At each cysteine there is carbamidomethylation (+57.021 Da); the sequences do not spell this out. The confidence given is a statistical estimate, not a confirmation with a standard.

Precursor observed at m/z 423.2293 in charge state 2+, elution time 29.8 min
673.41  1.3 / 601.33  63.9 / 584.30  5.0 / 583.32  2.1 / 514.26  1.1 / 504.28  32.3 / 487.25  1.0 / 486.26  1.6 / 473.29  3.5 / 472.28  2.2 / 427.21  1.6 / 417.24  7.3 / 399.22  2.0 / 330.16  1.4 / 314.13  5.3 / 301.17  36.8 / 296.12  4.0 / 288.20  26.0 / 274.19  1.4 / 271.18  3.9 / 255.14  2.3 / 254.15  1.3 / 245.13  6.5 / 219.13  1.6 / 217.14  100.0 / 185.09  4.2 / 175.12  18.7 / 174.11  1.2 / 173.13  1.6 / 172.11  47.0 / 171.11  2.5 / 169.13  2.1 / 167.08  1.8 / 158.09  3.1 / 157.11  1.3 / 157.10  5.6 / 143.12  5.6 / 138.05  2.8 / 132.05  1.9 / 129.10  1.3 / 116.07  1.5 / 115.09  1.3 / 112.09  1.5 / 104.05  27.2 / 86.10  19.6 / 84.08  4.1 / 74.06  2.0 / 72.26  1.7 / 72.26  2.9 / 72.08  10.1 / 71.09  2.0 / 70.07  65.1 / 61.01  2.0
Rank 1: MIPSELR
Confidence: confident, 99%
Modifications: none
Mass error: -4.3 ppm
Bonds covered: 5 of 6
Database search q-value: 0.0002
Source protein: Glycine cleavage system H protein (gcvH, A0A0K2GBJ0)
Peak identities: imm P = 70.07 | imm L/I = 86.10 | imm M = 104.05 | imm R-NH3 = 112.09 | int. PS-CO = 157.10 | y(1)-H2O = 157.11 | y(1)-NH3 = 158.09 | int. PS-H2O = 167.08 | y(1) = 175.12 | int. PS = 185.09 | a(2) = 217.14 | b(2) = 245.13 | y(2)-NH3 = 271.18 | y(2) = 288.20 | int. PSE-H2O = 296.12 | y(5)++ = 301.17 | int. PSE = 314.13 | int. SEL = 330.16 | y(3) = 417.24 | int. IPSE = 427.21 | y(4)-H2O = 486.26 | y(4)-NH3 = 487.25 | y(4) = 504.28 | y(5)-H2O = 583.32 | y(5)-NH3 = 584.30 | y(5) = 601.33

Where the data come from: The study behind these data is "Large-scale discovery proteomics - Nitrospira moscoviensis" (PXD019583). Organism(s): Nitrospira moscoviensis. The sample: run type: fraction series; strain: M-1; genome: NZ_CP011801.1; material: cells; medium: NOB mineral salts medium with nitrite; setting: membrane bioreactor, steady state; extract: soluble protein fraction, high pH reversed-phase fractionated; fraction: high pH fraction 3. Peptides were generated by digestion with trypsin. The peptides were measured on Q Exactive.